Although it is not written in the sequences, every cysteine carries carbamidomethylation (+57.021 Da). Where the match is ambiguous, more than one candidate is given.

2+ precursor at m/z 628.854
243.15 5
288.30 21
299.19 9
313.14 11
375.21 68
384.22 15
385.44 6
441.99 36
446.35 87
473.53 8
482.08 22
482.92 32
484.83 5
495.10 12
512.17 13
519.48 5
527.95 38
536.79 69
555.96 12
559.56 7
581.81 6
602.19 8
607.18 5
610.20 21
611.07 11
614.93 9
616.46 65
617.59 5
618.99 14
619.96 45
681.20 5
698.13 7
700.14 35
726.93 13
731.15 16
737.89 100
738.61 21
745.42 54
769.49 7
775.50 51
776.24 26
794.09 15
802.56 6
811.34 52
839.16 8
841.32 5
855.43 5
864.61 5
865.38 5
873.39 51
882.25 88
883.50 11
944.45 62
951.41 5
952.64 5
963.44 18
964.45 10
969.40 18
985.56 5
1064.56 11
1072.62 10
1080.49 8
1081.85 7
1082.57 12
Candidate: ALQAQEGIASLR - firm, 99%
Modified residues: none
Monoisotopic mass: 1255.6884 Da
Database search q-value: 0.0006
Protein match: Cell division protein FtsZ (Os05g0443800, A0A0N7KKV4)
Protein positions: 250-261
Protein's organism: Oryza sativa
Neutral mass: 1255.693 Da
Residues whose order the peaks leave open: A1-L2
Explained peaks: 288.30 y2; 375.21 y3; 446.35 y4; 559.56 y5; 616.46 y6; 745.42 y7; 873.39 y8; 944.45 y9; 1072.62 y10; 536.79 y10(2+); 313.14 b3; 384.22 b4; 512.17 b5; 698.13 b7; 811.34 b8; 882.25 b9; 969.40 b10; 1082.57 b11; 855.43 y8-H2O; 495.10 b5-NH3; 681.20 b7-NH3; 864.61 b9-H2O; 865.38 b9-NH3; 951.41 b10-H2O; 1064.56 b11-H2O; 619.96 precursor-H2O(2+); 617.59 y6 M+1

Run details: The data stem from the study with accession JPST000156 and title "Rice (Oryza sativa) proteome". Derived from Oryza sativa. Experimental condition: material: undifferentiated cultured cells; extract: tryptic digest; fraction: IEF fraction 4. The proteins underwent trypsin digestion. Spectra from LTQ Orbitrap. Fragments were measured at unit resolution, so match them within 0.5 m/z.